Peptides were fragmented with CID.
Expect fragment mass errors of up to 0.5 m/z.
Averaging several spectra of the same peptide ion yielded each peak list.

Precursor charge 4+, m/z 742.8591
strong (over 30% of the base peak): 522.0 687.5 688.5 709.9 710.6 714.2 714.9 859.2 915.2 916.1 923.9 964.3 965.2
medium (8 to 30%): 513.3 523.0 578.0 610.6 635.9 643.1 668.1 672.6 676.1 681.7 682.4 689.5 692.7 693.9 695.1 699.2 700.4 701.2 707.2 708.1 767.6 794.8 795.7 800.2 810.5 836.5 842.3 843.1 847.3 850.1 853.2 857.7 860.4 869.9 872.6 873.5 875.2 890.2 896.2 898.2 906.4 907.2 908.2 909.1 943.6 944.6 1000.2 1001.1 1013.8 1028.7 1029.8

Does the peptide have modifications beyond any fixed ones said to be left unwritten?
Yes, it has phosphorylation on S8.

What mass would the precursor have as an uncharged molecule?
Computed: 2967.407 Da. Method: (m/z − 1.00728) × 4.

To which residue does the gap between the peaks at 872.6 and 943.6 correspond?
The peaks are 71.0 apart, matching alanine (A) with residue mass 71.0.

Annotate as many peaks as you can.
687.5 = y6, 872.6 = y8, 943.6 = y9, 522.0 = y10²⁺, 859.2 = y16²⁺, 923.9 = y17²⁺, 906.4 = b15²⁺, 578.0 = b10-H3PO4²⁺, 915.2 = b16-H3PO4²⁺, 1028.7 = b19-H3PO4²⁺, 850.1 = b14²⁺ or y16-H2O²⁺, 964.3 = b16²⁺ or b17-H3PO4²⁺, 688.5 = y6 M+1, 873.5 = y8 M+1, 944.6 = y9 M+1

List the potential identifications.
ANEQKKES[+79.9663]KEEETSIDVAGKPNEVTK
Reliability: highly likely

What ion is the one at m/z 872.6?
It is y8 at m/z 872.6: the last 8 residues (GKPNEVTK), charge 1+.

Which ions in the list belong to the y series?
y6, y8, y9, y10, y16 and y17.